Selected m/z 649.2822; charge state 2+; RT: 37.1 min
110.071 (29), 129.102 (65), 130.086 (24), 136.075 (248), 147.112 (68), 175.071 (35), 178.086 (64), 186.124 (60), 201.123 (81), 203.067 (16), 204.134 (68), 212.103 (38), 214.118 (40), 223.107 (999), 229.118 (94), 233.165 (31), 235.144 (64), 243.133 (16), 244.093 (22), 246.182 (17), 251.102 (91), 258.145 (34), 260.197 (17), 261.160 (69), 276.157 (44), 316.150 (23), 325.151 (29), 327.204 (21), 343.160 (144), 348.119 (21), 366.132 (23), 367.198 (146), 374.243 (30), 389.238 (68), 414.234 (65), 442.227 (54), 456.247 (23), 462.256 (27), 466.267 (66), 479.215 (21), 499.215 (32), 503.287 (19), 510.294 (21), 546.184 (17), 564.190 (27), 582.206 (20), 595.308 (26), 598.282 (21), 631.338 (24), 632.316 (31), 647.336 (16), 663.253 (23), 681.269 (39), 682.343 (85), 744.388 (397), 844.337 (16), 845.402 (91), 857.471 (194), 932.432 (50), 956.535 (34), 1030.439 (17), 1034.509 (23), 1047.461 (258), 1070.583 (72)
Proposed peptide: SYN[Deamidated]SYSEVYGK
Conf.: very strong
PTMs: deamidation on N3 | Molecular formula: C58H80N12O22 | Precursor error: -0.9 ppm | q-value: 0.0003 | From protein: Uncharacterized protein (SAMN05192540_0664, A0A1H4JZP9) | Stretches of unproven order: S1-Y2
Labelled peaks: y1-18 129.102, y1-17 130.086, immonium Y 136.075, y1 147.112, int N[Deamidated]S-28 175.071, y2-18 186.124, int EV-28 201.123, int N[Deamidated]S 203.067, y2 204.134, a2 223.107, int EV 229.118, b2 251.102, int SEV 316.150, b3-18 348.119, b3 366.132, y3 367.198, y4 466.267, int YSEV 479.215, y5 595.308, y6 682.343, y7 845.402, y8 932.432, y9-17 1030.439, y9 1047.461

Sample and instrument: The specimen is from Maribacter sp. MAR_2009_72. Experimental condition: strain: MAR_2009_72 (DSM 29384); material: cells; medium: HaHa_100V with 0.3 g/L casamino acids; treatment: galactose; dose: 2 g/L; time: harvest at OD600 0.25. The enzyme used for digestion was trypsin. Tandem mass spectra were obtained on Q Exactive HF by means of HCD fragmentation.